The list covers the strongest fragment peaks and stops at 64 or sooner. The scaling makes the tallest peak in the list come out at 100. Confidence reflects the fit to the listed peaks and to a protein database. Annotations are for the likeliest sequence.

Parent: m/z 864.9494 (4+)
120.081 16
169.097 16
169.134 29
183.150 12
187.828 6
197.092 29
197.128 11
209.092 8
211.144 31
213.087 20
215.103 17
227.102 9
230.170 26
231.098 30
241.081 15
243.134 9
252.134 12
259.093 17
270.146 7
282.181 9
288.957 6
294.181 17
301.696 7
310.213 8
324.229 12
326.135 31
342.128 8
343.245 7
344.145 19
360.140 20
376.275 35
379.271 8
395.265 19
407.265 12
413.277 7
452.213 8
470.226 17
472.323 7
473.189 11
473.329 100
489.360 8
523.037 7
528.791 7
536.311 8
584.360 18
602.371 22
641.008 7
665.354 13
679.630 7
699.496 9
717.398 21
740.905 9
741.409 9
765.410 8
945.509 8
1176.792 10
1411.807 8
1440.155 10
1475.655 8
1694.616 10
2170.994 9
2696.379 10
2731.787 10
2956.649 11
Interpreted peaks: 376.275 is y1, 473.329 is y2, 602.371 is y3, 717.398 is y4, 945.509 is y6, 740.905 is y11++, 215.103 is b2, 344.145 is b3, 473.189 is b4, 584.360 is y3-H2O, 197.092 is b2-H2O, 326.135 is b3-H2O, 252.134 is int PAT-H2O, 270.146 is int PAT, 294.181 is int PPV, 310.213 is int PVL, 324.229 is int PII, 342.128 is int DEP, 360.140 is int TEE, 395.265 is int PIIA, 407.265 is int PPVL, 470.226 is int PATAE, 536.311 is int PPVLE, 665.354 is int PPVLEE, 230.170 is whole tag, 741.409 is y11++ isotope
Candidates: {"(+42.01)-ATEEPIIAVEPVSEPATAEPPVLEEVDEPK(+229.16)": "highly likely"}
Mods: acetylation on the N-terminus and a TMT 6/10/11-plex tag on K30 | Formula: C151[13C]4H247N32[15N]O55 | Theoretical neutral mass: 3455.7650 Da | Precursor error: +1.0 ppm | Intensity explained: 55% | Backbone bonds with an ion: 9 of 29 | Observed mass: 3455.768 Da | Stretches of unproven order: A1-T2, P5-E19, P20-E24, E25-V26

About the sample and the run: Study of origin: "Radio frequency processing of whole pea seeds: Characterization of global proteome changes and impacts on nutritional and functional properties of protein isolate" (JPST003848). Biological source: Lathyrus oleraceus subsp. oleraceus. Experimental condition: material: seed protein isolate. Protease used: trypsin. The peptide ions were fragmented by HCD; the mass spectrometer was Q Exactive.